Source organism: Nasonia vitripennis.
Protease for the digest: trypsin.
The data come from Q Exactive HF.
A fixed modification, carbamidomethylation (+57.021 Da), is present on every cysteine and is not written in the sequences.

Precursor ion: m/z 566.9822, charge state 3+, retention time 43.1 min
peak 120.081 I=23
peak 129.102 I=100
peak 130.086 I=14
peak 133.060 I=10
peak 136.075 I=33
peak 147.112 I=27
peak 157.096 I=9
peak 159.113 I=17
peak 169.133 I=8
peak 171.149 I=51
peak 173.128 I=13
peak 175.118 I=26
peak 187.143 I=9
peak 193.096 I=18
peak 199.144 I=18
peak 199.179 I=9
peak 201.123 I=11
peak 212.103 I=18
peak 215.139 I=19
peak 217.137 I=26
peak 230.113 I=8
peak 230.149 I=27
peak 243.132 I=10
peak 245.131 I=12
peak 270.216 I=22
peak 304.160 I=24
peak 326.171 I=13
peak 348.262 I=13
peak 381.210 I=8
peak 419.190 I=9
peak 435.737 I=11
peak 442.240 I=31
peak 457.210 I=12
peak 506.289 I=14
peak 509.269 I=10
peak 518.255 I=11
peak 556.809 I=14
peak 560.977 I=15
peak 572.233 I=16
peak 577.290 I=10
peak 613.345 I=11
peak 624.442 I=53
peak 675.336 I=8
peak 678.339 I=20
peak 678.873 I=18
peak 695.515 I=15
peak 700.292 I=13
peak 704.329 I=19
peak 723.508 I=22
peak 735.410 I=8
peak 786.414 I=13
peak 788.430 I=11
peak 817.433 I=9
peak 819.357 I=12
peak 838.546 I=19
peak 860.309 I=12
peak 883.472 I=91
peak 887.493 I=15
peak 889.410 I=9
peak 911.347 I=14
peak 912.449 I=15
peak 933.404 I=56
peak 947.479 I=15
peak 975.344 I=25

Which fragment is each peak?
y_1 175.12, b_2-H2O 212.10, b_2 230.11, b_3-NH3 326.17, y_10++ 442.24, b_4-NH3 457.21, y_11++ 506.29, y_12++ 556.81, precursor-H2O+++ 560.98, y_13++ 613.35, y_14++ 678.87, y_15++ 735.41, y_9 786.41, y_10 883.47

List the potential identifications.
1. QTIMITKPGGNGGLVGR	0.99
Likely co-fragmented peptide: VVNDWVDER (2+, m/z 566.28): b_2 199.14, y_2 304.16, y_3 419.19, y_4 518.26, y_5 704.33, y_6 819.36, y_7 933.40